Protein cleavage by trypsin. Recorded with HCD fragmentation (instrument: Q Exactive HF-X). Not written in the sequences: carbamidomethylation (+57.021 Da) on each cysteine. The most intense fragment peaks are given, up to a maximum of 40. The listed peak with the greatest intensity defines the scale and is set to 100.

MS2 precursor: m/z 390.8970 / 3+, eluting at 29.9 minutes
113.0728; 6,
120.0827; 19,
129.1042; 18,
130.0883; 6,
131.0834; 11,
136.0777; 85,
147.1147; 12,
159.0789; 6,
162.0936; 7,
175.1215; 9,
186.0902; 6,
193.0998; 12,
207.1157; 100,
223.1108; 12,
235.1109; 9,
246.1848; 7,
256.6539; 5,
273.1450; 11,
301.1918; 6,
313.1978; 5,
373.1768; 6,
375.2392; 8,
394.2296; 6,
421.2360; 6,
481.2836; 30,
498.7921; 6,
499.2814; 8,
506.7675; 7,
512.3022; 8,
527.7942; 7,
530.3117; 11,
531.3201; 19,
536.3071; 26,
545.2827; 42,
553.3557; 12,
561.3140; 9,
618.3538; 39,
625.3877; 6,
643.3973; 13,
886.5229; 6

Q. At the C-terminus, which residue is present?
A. The residue is arginine (R).

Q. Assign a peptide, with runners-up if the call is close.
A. {"VGQDKLNQLR": "very strong, 99%"}

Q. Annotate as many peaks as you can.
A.
175.1215	y1 +R
530.3117	y4 +NQL
643.3973	y5 +L
886.5229	y7 +DK
536.3071	y9(2+) +GQ
512.3022	y4-H2O
498.7921	y8-H2O(2+)
499.2814	y8-NH3(2+)
527.7942	y9-NH3(2+)
129.1042	a2

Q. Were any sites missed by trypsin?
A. No cut occurred after K5, so the count is 1.

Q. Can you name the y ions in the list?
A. y1, y4, y5, y7 and y9.